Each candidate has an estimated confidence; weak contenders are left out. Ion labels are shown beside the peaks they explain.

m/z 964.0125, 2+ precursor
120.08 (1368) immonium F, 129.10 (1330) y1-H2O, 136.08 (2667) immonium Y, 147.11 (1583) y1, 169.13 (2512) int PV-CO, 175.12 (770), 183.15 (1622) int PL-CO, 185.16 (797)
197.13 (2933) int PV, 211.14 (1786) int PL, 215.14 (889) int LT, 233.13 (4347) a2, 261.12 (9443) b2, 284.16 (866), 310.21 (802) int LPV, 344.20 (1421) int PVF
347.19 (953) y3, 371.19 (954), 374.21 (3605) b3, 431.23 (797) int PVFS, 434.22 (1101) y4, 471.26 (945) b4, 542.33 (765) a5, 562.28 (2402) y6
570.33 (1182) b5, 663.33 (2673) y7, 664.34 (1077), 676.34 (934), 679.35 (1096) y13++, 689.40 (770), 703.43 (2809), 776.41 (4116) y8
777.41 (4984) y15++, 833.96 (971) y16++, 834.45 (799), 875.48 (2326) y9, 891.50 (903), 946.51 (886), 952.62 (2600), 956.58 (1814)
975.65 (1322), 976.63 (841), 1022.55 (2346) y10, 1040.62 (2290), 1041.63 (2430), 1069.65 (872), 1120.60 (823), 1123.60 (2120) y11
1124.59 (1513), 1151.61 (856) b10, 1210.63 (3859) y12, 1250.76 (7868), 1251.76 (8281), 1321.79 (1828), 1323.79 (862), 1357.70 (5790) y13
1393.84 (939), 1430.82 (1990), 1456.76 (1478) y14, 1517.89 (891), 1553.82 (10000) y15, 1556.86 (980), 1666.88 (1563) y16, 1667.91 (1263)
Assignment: YPLPVFSTFVLTGASAEK
ID confidence: very high
Modified residues: none
Formula: C92H139N19O26
Calculated monoisotopic mass: 1926.0139 Da
From protein: C-myc promoter-binding protein (DENND4A, Q7Z401)
Organism: Homo sapiens
Order not shown by the fragments: Y1-P2, G13-A14, A16-E17

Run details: The sample was taken from Homo sapiens. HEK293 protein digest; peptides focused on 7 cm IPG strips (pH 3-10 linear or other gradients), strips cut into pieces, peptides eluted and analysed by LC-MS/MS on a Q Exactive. Sample conditions: run type: fraction series; strain: HEK293; material: cells; fraction: 10. The enzyme used for digestion was trypsin. Ions fragmented via HCD.